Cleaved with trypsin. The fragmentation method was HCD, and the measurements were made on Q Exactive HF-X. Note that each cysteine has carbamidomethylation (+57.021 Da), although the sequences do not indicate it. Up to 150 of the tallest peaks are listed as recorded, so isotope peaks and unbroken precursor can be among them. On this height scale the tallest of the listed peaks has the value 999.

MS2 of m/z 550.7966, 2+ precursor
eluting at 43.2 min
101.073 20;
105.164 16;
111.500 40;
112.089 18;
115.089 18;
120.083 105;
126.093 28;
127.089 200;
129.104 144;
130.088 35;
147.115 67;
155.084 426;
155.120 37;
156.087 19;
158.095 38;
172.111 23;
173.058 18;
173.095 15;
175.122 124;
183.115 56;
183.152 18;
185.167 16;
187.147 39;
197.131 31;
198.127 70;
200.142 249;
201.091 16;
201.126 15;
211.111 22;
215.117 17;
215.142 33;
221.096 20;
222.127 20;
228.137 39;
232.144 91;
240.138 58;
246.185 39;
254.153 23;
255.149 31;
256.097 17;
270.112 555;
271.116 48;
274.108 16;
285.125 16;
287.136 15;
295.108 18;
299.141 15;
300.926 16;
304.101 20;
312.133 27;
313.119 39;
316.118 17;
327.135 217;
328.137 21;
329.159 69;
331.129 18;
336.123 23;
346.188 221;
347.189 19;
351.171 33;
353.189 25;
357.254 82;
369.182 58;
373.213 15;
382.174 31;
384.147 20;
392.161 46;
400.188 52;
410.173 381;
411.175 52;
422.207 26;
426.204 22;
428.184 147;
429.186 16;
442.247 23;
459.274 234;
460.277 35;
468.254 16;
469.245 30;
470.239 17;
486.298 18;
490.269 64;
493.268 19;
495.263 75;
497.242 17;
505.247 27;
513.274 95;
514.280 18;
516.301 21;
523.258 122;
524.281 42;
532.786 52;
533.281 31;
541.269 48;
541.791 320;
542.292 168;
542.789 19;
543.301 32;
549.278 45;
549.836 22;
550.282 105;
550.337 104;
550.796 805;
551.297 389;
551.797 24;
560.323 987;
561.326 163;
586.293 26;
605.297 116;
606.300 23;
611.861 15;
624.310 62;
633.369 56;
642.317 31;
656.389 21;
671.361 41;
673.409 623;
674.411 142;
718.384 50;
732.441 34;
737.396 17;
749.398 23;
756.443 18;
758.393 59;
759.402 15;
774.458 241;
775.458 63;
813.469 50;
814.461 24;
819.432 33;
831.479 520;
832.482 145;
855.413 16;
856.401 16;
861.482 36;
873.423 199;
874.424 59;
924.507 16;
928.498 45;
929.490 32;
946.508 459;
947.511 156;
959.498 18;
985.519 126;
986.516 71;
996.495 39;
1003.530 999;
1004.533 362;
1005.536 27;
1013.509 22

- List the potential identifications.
  PGDGTITINGR, 99%

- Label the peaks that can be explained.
  Imm-R-NH3 112.089
a2+ 127.089
b2+ 155.084
b2+ isotope 156.087
y1-NH3+ 158.095
internal GD 173.058
y1+ 175.122
internal TI-CO 187.147
internal TI-H2O 197.131
internal IN-CO 200.142
y2-NH3+ 215.117
internal TI 215.142
internal IN 228.137
y2+ 232.144
internal DGT-H2O 256.097
b3+ 270.112
b3+ isotope 271.116
internal DGT 274.108
a4+ 299.141
b4+ 327.135
b4+ isotope 328.137
y3-NH3+ 329.159
internal GDGT 331.129
y3+ 346.188
y3+ isotope 347.189
internal GTIT 373.213
a5+ 400.188
b5-H2O+ 410.173
b5-H2O+ isotope 411.175
b5+ 428.184
b5+ isotope 429.186
y4-NH3+ 442.247
y4+ 459.274
y4+ isotope 460.277
y10-H2O++ 493.268
a6+ 513.274
a6+ isotope 514.280
b6-H2O+ 523.258
b6+ 541.269
precursor-H2O++ 541.791
precursor-H2O++ isotope 542.292
precursor-H2O++ 2nd isotope 542.789
precursor++ 550.796
precursor++ isotope 551.297
precursor++ 2nd isotope 551.797
y5+ 560.323
y5+ isotope 561.326
b7-H2O+ 624.310
b7+ 642.317
y6+ 673.409
y6+ isotope 674.411
b8-H2O+ 737.396
y7-H2O+ 756.443
y7+ 774.458
y7+ isotope 775.458
y8-H2O+ 813.469
y8-NH3+ 814.461
y8+ 831.479
y8+ isotope 832.482
y9-H2O+ 928.498
y9-NH3+ 929.490
y9+ 946.508
y9+ isotope 947.511
y10-H2O+ 985.519
y10-H2O+ isotope 986.516
y10+ 1003.530
y10+ isotope 1004.533
y10+ 2nd isotope 1005.536

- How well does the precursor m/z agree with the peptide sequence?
  Error in ppm: +14.9 (calculated m/z 550.7884).

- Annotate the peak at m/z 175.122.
  The identity of the m/z 175.122 peak is y1+: the last residue (R), charge 1+.

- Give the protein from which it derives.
  Small ribosomal subunit protein uS9 (rpsI, A0A1D2KUU8, Brochothrix thermosphacta), residues 23 to 33.